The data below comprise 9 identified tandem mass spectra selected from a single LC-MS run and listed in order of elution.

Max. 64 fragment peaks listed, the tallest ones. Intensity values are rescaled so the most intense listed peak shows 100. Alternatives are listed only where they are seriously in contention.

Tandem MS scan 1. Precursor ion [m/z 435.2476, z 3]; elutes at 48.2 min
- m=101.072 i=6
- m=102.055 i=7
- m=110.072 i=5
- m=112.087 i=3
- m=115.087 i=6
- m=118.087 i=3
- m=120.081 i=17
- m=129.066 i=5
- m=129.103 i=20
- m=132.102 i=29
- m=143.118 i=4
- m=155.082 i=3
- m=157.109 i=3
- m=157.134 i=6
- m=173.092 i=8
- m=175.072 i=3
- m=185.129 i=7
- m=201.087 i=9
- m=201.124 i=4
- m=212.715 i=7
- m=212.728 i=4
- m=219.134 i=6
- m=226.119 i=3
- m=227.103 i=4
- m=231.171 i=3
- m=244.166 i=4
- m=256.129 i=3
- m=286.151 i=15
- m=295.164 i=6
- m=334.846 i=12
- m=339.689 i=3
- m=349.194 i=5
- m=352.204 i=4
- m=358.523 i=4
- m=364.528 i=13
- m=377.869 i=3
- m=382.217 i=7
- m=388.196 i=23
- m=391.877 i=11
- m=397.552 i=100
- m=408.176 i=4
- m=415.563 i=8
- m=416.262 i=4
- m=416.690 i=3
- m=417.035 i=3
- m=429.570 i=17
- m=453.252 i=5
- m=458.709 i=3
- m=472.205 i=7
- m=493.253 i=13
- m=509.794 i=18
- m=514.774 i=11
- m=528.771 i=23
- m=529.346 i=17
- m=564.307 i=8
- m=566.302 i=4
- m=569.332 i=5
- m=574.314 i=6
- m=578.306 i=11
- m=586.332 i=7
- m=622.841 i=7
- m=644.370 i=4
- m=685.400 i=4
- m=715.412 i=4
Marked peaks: y1 +I (132.102), y2 +V (231.171), y5 +ARA (529.346), y6 +D (644.370), y7 +A (715.412), y9^2 +FR (509.794), y10^2 +E (574.314), b2 +RE (286.151), b4^2 +FR (295.164), b6^2 +AD (388.196), b8-NH3^2 (493.253), b9-NH3^2 (528.771), b10-NH3^2 (578.306), precursor-NH3^3 (429.570), imm(E) (102.055), imm(R-NH3) (112.087), imm(F) (120.081)
Interpretation: REFRADARAVI
Est. probability: 99%
Formula: C56H94N20O16
Cleavages seen: 7 of 10
Neutral mass: 1302.721 Da
Order not shown by the fragments: F3-R4, A7-A9

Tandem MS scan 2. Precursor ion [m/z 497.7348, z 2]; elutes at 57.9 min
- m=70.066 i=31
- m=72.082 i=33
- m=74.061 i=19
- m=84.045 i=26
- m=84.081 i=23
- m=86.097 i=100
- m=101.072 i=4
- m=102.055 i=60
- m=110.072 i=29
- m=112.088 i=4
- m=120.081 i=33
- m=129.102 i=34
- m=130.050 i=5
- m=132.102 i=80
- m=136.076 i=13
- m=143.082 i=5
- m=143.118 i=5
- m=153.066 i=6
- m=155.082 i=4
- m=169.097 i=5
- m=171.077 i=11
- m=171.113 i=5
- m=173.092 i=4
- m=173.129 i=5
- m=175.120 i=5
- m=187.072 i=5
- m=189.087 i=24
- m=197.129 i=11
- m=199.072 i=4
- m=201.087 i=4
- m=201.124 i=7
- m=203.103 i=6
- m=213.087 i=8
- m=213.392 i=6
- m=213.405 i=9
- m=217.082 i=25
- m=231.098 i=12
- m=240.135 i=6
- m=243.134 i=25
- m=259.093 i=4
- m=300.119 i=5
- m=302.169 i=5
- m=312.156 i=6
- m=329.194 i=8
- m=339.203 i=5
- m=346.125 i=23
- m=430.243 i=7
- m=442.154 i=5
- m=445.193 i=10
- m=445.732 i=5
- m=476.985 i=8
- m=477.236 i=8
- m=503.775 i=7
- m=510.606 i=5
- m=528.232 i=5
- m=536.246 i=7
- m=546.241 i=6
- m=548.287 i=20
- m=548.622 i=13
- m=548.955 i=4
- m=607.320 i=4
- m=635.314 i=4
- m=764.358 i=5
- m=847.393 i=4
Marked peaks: y1 +L (132.102), b2 +SE (217.082), b3 +E (346.125), b4 +V (445.193), b5 +T (546.241), y2-H2O (243.134), b2-H2O (199.072), b5-H2O (528.232), a2 (189.087), imm(V) (72.082), imm(T) (74.061), imm(E-H2O) (84.045), imm(L/I) (86.097), imm(E) (102.055)
Interpretation: SEEVTSTEL
Est. probability: 98%
Formula: C40H67N9O20
Cleavages seen: 5 of 8
Neutral mass: 993.455 Da
Order not shown by the fragments: S1-E2, S6-E8

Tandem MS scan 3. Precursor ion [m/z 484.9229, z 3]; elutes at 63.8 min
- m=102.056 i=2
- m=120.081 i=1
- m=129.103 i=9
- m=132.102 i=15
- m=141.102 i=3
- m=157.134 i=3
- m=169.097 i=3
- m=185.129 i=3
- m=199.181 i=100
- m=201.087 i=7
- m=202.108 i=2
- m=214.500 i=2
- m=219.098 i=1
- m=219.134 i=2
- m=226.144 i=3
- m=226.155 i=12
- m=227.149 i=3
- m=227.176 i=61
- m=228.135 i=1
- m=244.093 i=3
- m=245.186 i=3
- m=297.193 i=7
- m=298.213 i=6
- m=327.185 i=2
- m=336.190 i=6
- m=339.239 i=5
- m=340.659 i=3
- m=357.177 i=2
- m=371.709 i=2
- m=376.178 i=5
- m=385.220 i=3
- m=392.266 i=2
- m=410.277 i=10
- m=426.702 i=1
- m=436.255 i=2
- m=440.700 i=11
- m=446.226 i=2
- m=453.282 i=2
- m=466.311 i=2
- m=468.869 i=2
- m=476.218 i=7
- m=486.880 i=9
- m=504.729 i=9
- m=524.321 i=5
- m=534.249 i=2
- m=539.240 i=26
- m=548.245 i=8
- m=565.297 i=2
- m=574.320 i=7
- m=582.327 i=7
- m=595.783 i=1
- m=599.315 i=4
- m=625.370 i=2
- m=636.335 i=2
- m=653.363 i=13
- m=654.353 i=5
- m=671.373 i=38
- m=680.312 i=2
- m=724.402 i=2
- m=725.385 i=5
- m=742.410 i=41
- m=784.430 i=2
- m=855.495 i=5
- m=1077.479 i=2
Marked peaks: y1 +L (132.102), y2 +L (245.186), b6 (680.312), b6^2 (340.659), b7^2 +A (376.178), b8^2 +E (440.700), b9^2 +A (476.218), b10^2 +G (504.729), b11^2 +S (548.245), b11-H2O (1077.479), b11-H2O^2 (539.240), b12-H2O^2 (595.783), imm(E) (102.056)
Interpretation: REAGHEAEAGSLLL
Est. probability: 99%
Formula: C61H101N19O22
Cleavages seen: 8 of 13
Neutral mass: 1451.747 Da
Order not shown by the fragments: R1-E6
Likely co-fragmented peptide: LLAPKLNEA (2+), giving y2 (219.098), b2 (227.176), b3 (298.213), y4 (446.226), y5 (574.320), y6 (671.373), y7 (742.410), y8 (855.495)

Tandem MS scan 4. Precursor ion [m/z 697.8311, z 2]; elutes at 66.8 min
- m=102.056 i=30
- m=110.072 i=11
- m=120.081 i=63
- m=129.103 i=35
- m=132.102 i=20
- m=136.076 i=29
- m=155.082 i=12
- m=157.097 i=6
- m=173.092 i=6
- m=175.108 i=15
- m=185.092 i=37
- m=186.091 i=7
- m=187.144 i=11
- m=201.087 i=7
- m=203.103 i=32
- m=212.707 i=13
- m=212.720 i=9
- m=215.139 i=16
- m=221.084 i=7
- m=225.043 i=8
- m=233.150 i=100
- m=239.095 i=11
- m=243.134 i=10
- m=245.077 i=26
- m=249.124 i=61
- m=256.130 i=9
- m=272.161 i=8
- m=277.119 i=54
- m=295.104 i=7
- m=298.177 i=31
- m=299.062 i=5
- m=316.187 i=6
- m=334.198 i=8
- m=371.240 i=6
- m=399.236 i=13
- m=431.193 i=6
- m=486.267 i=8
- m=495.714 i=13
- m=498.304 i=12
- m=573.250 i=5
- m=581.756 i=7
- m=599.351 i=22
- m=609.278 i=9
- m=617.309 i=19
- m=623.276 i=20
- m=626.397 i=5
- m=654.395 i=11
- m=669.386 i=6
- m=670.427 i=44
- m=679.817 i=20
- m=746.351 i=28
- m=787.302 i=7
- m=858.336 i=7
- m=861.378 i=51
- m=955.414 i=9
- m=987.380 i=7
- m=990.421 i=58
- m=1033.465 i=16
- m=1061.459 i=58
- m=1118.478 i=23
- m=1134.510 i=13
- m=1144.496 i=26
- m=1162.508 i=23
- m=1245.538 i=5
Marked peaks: y1 +L (132.102), y2 +T (233.150), y3 +T (334.198), b3 +REI (399.236), b4 +S (486.267), b5 +M (617.309), b6 +E (746.351), b7 +D (861.378), b7^2 (431.193), b8 +E (990.421), b8^2 (495.714), b9 +A (1061.459), b10 +T (1162.508), b10^2 (581.756), y2-H2O (215.139), y3-H2O (316.187), b10-H2O (1144.496), b11-H2O (1245.538), b11-H2O^2 (623.276), a3 (371.240), a9 (1033.465), a10 (1134.510), imm(E) (102.056)
Interpretation: REISMEDEATTL
Est. probability: 99%
Formula: C56H95N15O24S
Cleavages seen: 9 of 11
Neutral mass: 1393.648 Da
Order not shown by the fragments: R1-I3

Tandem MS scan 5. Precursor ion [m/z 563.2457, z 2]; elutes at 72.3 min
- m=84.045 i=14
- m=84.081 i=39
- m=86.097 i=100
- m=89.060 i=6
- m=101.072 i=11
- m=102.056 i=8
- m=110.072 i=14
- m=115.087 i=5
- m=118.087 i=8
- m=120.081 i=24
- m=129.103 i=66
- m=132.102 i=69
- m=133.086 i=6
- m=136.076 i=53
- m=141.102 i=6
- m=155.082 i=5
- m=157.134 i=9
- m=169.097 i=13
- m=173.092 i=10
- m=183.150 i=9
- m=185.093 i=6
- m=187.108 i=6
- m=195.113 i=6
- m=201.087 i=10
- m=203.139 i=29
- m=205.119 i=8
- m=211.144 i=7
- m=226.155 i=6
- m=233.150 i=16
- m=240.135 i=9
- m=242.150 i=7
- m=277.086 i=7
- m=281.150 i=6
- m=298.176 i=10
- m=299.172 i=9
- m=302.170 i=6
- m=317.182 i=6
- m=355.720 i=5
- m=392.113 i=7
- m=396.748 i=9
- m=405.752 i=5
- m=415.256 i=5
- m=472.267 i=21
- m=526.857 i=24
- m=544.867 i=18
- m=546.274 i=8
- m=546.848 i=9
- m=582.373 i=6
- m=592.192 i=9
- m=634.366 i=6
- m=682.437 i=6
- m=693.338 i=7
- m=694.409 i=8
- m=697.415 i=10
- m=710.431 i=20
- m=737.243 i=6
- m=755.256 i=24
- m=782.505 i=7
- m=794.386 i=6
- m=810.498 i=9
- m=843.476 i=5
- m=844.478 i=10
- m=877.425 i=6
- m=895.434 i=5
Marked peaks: y1 +L (132.102), y2 +A (203.139), b2 +AE (201.087), b5 +M(+15.99)ED (592.192), b6 +Y (755.256), b6-H2O (737.243), a2 (173.092), internal-PAA (240.135), internal-M(+15.99)ED (392.113), imm(E-H2O) (84.045), imm(L/I) (86.097), imm(E) (102.056), imm(Y) (136.076)
Interpretation: AEM(+15.99)EDYPAAL
Est. probability: 99%
Formula: C48H72N10O19S
Cleavages seen: 5 of 9
Neutral mass: 1124.477 Da
Order not shown by the fragments: A1-E2, M3-D5, P7-A8

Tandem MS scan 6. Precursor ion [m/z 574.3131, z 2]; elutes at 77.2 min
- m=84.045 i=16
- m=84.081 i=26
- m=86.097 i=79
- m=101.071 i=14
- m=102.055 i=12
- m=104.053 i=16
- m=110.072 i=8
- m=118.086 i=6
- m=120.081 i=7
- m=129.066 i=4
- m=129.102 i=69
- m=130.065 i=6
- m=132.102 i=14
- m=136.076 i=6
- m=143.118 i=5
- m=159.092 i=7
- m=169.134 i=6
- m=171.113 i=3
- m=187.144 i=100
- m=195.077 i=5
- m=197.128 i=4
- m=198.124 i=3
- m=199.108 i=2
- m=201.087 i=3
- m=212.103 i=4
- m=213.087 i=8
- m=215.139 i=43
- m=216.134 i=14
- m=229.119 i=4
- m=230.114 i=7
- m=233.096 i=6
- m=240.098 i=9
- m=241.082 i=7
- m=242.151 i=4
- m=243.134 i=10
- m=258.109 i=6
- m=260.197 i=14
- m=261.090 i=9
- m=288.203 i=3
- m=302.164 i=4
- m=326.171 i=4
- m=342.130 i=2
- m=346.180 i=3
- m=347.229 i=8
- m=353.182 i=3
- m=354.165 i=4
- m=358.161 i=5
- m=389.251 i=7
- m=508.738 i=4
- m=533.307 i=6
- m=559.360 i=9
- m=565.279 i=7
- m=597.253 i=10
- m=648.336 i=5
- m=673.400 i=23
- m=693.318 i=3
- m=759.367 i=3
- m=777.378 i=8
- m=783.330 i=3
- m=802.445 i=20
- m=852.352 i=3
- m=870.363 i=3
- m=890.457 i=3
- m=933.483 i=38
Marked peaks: y1 +L (132.102), y2 +R (288.203), y3 +T (389.251), y5 +GI (559.360), y6 +N (673.400), y7 +E (802.445), y8 +M (933.483), b2 +TL (215.139), b3 +M (346.180), b7 (759.367), b2-H2O (197.128), a2 (187.144), internal-GI-CO (143.118), internal-GI (171.113), internal-ME-CO (233.096), internal-ME (261.090), imm(E-H2O) (84.045), imm(L/I) (86.097), imm(E) (102.055), imm(M) (104.053)
Interpretation: TLMENGITRL
Est. probability: 99%
Formula: C48H86N14O16S
Cleavages seen: 7 of 9
Neutral mass: 1146.612 Da
Order not shown by the fragments: T1-L2, G6-I7
Likely co-fragmented peptide: QEIEDWSKL (2+), giving b2 (258.109), y2 (260.197), y3 (347.229), y4 (533.307), y5 (648.336), y6 (777.378), y7 (890.457)

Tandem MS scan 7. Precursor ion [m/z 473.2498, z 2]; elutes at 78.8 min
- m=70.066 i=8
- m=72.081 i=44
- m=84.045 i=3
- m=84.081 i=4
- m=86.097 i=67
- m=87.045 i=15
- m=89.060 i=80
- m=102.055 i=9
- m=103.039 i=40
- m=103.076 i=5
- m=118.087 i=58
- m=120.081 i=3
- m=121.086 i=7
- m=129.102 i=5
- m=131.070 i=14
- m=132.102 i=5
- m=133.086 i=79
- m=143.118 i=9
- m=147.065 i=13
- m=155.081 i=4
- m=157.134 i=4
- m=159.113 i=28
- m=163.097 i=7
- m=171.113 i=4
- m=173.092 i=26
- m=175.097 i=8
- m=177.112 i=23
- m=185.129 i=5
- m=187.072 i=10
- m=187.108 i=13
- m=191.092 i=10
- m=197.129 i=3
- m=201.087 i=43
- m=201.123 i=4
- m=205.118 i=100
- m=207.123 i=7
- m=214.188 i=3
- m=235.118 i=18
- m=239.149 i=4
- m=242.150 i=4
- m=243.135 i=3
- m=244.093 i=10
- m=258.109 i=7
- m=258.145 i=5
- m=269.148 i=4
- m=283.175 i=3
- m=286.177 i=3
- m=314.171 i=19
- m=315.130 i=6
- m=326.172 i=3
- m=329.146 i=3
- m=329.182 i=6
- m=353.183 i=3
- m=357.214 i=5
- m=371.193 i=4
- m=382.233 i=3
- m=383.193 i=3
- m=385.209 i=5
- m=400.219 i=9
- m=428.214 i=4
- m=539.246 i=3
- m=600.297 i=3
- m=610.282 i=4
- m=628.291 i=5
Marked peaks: y1 +V (118.087), y2 +S (205.118), b2 +AE (201.087), b3 +L (314.171), b4 +A (385.209), b7 +GEG (628.291), y2-H2O (187.108), y4-H2O (357.214), b7-H2O (610.282), a2 (173.092), a3 (286.177), a7 (600.297), internal-GI-CO (143.118), internal-LA-CO (157.134), internal-GI (171.113), internal-LA (185.129), internal-GE (187.072), internal-IS (201.123), internal-LAG (242.150), internal-EL (243.135), internal-GEG (244.093), internal-AGE (258.109), internal-GIS (258.145), internal-AGEG (315.130), internal-ELAG (371.193), imm(V) (72.081), imm(E-H2O) (84.045), imm(L/I) (86.097), imm(E) (102.055)
Interpretation: AELAGEGISV
Est. probability: 85%
Runners-up: EAINEAISV, 10%
Formula: C40H68N10O16
Cleavages seen: 6 of 9
Neutral mass: 944.485 Da
Order not shown by the fragments: A1-E2, G5-G7

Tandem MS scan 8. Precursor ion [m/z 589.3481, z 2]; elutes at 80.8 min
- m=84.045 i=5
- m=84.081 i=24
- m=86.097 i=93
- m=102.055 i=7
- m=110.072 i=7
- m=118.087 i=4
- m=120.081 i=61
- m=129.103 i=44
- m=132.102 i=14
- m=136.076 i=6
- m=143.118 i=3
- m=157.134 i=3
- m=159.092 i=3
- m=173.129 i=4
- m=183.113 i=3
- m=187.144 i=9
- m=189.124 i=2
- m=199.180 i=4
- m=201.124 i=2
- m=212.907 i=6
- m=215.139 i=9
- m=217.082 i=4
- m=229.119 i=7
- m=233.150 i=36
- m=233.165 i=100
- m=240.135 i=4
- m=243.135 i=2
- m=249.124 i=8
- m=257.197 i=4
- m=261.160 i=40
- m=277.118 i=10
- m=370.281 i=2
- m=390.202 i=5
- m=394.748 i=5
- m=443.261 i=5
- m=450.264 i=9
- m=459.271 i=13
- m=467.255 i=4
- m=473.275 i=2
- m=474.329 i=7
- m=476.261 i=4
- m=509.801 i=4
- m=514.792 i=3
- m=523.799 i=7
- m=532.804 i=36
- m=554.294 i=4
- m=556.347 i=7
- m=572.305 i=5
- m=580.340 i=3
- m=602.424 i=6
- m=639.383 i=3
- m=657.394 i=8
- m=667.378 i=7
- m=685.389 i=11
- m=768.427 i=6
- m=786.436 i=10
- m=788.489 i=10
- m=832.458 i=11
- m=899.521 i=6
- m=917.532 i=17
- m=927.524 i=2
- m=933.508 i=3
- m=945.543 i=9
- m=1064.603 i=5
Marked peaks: y1 +I (132.102), y2 +T (233.150), y4 +KI (474.329), y5 +K (602.424), y7 +GE (788.489), y7^2 (394.748), y8 +E (917.532), y8^2 (459.271), y9 +F (1064.603), y9^2 (532.804), b2 +LF (261.160), b3 +E (390.202), b7 (832.458), b8 +I (945.543), b8^2 (473.275), b9^2 +T (523.799), y2-H2O (215.139), y8-H2O (899.521), y8-H2O^2 (450.264), b8-H2O (927.524), b9-H2O^2 (514.792), a2 (233.165), precursor-H2O^2 (580.340), internal-FE-CO (249.124), internal-KK (257.197), internal-FE (277.118), internal-KKI (370.281), internal-GEKK (443.261), imm(E-H2O) (84.045), imm(K-NH3) (84.081), imm(L/I) (86.097), imm(E) (102.055), imm(F) (120.081)
Interpretation: LFEGEKKITI
Est. probability: 99%
Formula: C55H92N12O16
Cleavages seen: 8 of 9
Neutral mass: 1176.682 Da
Order not shown by the fragments: G4-E5

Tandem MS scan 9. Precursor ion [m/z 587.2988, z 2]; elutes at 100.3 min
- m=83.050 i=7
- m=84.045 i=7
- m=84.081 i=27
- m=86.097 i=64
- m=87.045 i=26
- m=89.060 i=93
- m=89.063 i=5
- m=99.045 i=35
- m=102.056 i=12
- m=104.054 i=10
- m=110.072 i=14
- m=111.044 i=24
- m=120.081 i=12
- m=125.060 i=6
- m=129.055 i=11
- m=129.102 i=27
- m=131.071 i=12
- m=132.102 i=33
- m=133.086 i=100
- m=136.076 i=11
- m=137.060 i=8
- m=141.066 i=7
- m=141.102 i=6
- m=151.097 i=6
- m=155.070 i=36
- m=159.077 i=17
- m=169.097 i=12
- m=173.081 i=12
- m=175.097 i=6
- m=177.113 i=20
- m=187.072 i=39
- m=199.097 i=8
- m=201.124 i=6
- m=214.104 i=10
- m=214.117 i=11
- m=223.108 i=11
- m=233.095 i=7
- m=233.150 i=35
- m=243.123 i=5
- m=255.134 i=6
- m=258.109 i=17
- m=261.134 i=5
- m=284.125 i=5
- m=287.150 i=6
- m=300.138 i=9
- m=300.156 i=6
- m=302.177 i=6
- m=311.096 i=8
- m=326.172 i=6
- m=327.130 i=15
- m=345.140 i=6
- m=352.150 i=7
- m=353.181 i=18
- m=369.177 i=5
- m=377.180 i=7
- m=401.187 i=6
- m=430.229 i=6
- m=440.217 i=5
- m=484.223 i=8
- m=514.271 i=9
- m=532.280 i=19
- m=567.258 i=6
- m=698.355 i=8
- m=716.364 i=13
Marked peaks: y1 +L (132.102), y2 +T (233.150), y5 +PAM (532.280), y7 +PS (716.364), b2 +GE (187.072), b3 +A (258.109), b4 +S (345.140), y5-H2O (514.271), y7-H2O (698.355), b4-H2O (327.130), b5-H2O (440.217), a2 (159.077), internal-PAM (300.138), internal-PSPA (353.181), internal-PAMT (401.187), internal-PSPAM (484.223), imm(E-H2O) (84.045), imm(L/I) (86.097), imm(E) (102.056), imm(M) (104.054)
Interpretation: GEASLPSPAMTL
Est. probability: 99%
Formula: C50H84N12O18S
Cleavages seen: 7 of 11
Neutral mass: 1172.583 Da
Order not shown by the fragments: G1-E2, P6-S7, P8-M10

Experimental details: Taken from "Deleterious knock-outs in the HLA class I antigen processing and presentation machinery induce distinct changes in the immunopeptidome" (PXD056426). The sample analysed here came from Homo sapiens. Sample conditions: strain: HAP1; material: cultured cells; extract: HLA class I immunopeptides (W6/32 immunoprecipitation). The peptides under study were measured in the absence of a protease digestion step. Instrument: Q Exactive HF; fragmentation: HCD.